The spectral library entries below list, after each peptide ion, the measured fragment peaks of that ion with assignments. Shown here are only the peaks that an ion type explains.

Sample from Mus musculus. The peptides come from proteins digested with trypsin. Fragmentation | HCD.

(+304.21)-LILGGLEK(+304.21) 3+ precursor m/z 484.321
143.118 14 int. LG-CO
171.113 10 int. LG
215.139 4 int. LE-CO
226.164 6 y1^2
228.134 6 int. LGG
243.134 3 int. LE
281.680 13 y2-H2O^2
305.215 17 cleaved tag
390.304 14 a1
418.299 85 b1
451.320 100 y1
503.388 12 a2
531.383 93 b2
562.352 22 y2-H2O
580.363 77 y2
616.474 3 a3
644.467 23 b3
693.446 5 y3
701.489 14 b4
730.516 7 a5
758.510 76 b5
807.489 10 y5
Probability correct: 99%

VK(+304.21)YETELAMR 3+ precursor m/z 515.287
136.076 100 Imm-Y
158.092 4 y1-NH3
175.119 19 y1
203.103 4 int. ET-CO
213.087 6 int. ET-H2O
231.098 9 int. ET
265.118 18 int. YE-CO
289.133 7 y2-NH3
293.113 13 int. YE
305.215 30 cleaved tag
306.160 6 y2
344.182 4 int. TEL
360.171 5 y3-NH3
377.197 20 y3
415.219 2 int. TELA
473.255 4 y4-NH3
490.281 32 y4
504.383 4 a2
532.378 69 b2
596.373 6 int. K(+304.21)Y
601.313 4 y5-H2O
619.324 26 y5
667.448 3 a3
695.442 9 b3
702.361 3 y6-H2O
713.889 4 y9-H2O^2
720.372 84 y6
722.894 15 y9^2
725.416 4 int. K(+304.21)YE
831.404 17 y7-H2O
849.414 29 y7
994.466 4 y8-H2O
1012.477 19 y8
Probability correct: 99%